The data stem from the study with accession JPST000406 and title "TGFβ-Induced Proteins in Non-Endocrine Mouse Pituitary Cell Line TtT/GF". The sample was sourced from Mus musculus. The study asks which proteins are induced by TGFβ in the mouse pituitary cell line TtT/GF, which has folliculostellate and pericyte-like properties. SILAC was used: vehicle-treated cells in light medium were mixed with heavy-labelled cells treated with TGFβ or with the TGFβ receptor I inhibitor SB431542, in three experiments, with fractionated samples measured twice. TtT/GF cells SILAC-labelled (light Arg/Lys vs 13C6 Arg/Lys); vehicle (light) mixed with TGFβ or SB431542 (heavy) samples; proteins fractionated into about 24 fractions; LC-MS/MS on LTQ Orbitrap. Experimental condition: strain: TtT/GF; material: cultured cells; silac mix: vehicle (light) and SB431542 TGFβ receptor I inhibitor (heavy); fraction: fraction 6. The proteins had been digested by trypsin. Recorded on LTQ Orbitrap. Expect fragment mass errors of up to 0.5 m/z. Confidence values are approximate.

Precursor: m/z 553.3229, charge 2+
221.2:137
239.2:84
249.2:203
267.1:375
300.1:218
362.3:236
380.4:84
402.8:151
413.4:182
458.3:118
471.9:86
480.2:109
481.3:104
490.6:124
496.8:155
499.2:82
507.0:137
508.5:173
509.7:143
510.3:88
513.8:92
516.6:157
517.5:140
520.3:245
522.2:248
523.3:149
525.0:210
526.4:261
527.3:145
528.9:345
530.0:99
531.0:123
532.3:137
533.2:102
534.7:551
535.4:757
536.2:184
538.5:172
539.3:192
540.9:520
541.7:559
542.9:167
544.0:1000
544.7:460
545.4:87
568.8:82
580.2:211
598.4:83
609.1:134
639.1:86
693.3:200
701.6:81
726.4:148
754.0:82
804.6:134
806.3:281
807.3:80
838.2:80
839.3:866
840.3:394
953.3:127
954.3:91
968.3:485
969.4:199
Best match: HELAEIIFK(+6)
How sure: 99%
PTMs: a heavy SILAC label on K9
Elemental formula: C46[13C]6H82N12O14
Monoisotopic mass: 1104.6275 Da
Bonds covered: 5 of 8
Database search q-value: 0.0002
Protein match: Small ribosomal subunit protein uS17m (Mrps17, Q9CQE3)
Position in protein: 79-87
Taxon: Mus musculus
Precursor neutral mass: 1104.631 Da
Residues the ladder does not order: H1-E2, A4-E5, F8-K9
Fragment annotation: 239.2 is a2, 249.2 is b2-H2O, 267.1 is b2, 300.1 is y2, 413.4 is y3, 526.4 is y4, 544.0 is prec-H2O^2+, 580.2 is b5, 693.3 is b6, 726.4 is y6, 839.3 is y7, 840.3 is y7 M+1